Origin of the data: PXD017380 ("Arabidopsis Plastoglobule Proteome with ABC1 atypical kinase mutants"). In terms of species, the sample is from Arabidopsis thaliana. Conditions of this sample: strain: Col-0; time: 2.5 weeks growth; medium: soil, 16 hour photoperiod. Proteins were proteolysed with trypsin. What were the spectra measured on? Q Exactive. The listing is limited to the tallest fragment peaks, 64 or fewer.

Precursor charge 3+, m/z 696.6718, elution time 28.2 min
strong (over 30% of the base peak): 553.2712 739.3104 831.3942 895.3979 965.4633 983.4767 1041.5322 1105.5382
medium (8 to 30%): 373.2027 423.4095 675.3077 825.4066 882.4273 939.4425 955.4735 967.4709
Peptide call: AIHGGNFQGTPIGVSM[+15.9949]DNTR - 0.90
PTMs: oxidation on M16 | Theoretical neutral mass: 2086.9854 Da | Precursor mass error: +3.9 ppm | Share of listed intensity explained: 69% | Bond coverage: 5 of 19 | Measured neutral mass: 2086.994 Da
Annotation:
| m/z | ion |
|---|---|
| 553.2712 | y10++ |
| 675.3077 | y6-CH4SO+ |
| 739.3104 | y6+ |
| 825.4066 | b8+ |
| 882.4273 | b9+ |
| 895.3979 | y8+ |
| 965.4633 | b10-H2O+ |
| 983.4767 | b10+ |
| 1105.5382 | y10+ |